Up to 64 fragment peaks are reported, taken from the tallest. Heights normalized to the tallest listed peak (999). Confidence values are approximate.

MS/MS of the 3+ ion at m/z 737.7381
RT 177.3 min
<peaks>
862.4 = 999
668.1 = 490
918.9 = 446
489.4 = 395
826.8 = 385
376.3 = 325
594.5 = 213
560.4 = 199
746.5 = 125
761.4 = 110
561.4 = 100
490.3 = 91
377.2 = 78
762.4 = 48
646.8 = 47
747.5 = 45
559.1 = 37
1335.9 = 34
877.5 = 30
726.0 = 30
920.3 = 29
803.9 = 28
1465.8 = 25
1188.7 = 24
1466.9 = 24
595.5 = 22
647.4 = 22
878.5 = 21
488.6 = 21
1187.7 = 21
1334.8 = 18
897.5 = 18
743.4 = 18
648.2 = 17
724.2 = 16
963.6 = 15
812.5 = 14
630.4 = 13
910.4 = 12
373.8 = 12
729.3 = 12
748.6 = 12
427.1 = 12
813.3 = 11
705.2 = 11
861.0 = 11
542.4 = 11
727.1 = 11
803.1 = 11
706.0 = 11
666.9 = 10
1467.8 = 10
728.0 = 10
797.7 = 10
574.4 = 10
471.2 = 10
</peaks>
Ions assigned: 376.3 is y1, 377.2 is y1 13C, 489.4 is y2, 490.3 is y2 13C, 559.1 is b8^2, 560.4 is y3, 594.5 is b9^2, 668.1 is b10^2, 726.0 is y10^2, 746.5 is y4, 747.5 is y4 13C, 761.4 is b5, 762.4 is b5 13C, 826.8 is b12^2, 862.4 is b13^2, 877.5 is y5, 878.5 is y5 13C, 918.9 is b14^2, 1187.7 is b9, 1465.8 is b11, 1466.9 is b11 13C
Possible identities: {"(tmt)-SLMSIPEEAFMWAIK(tmt)": "very high, 99%"}
Chemical formula: C97[13C]8H165N19[15N]2O26S2; Precursor mass error: +1.8 ppm; Observed mass: 2210.192 Da; Stretches of unproven order: S1-I5, P6-E8

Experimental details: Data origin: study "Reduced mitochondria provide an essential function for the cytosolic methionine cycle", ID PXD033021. Species: Paratrimastix pyriformis. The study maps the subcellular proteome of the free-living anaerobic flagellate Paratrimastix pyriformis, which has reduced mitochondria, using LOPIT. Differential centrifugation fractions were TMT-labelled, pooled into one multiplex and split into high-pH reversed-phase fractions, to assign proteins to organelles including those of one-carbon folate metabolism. Proteolysis: trypsin. Acquisition: CID on Orbitrap Fusion. Fragments were measured at unit resolution, so match them within 0.5 m/z.